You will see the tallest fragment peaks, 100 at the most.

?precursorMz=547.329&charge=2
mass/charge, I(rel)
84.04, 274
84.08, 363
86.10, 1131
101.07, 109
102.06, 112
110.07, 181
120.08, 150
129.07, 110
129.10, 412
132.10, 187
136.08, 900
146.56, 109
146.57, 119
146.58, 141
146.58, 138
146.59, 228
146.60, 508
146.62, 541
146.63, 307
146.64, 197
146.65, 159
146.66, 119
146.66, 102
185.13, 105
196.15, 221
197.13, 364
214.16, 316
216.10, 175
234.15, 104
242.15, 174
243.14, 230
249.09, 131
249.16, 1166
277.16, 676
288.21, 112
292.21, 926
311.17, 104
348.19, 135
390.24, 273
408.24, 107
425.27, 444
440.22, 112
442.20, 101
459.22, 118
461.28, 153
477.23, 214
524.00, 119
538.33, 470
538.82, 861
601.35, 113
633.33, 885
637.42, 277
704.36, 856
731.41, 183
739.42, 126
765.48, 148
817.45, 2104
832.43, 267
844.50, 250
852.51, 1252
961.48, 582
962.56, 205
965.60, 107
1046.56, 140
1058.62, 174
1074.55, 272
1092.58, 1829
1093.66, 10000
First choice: QLSQVLHRL
ID confidence: 0.99
PTMs: none
Calculated monoisotopic mass: 1092.6404 Da
Backbone bonds with an ion: 7 of 8
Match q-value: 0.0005
Protein match: Anaphase-promoting complex subunit 2 (ANAPC2, Q9UJX6)
Position in protein: 242-250
Precursor neutral mass: 1092.643 Da
Peak identities: 132.10 (y1) | 288.21 (y2) | 425.27 (y3) | 637.42 (y5) | 765.48 (y6) | 852.51 (y7) | 965.60 (y8) | 242.15 (b2) | 962.56 (b8) | 408.24 (y3-NH3) | 311.17 (b3-H2O) | 440.22 (b4-NH3) | 101.07 (a1) | 214.16 (a2) | 538.33 (parent-H2O^2+) | 538.82 (parent-NH3^2+) | 1093.66 (parent) | 84.04 (immonium Q-NH3) | 86.10 (immonium L/I) | 110.07 (immonium H)

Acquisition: Sampled organism(s): Homo sapiens. Conditions of this sample: run type: fraction series; strain: SK-N-MC expressing HLA-A*02:01; material: cells; health: Ewing sarcoma; treatment: untreated; extract: HLA class I peptides (bb7.2 immunoprecipitation); fraction: 2. Undigested sample; no protease applied. Tandem mass spectra were obtained on Orbitrap Fusion.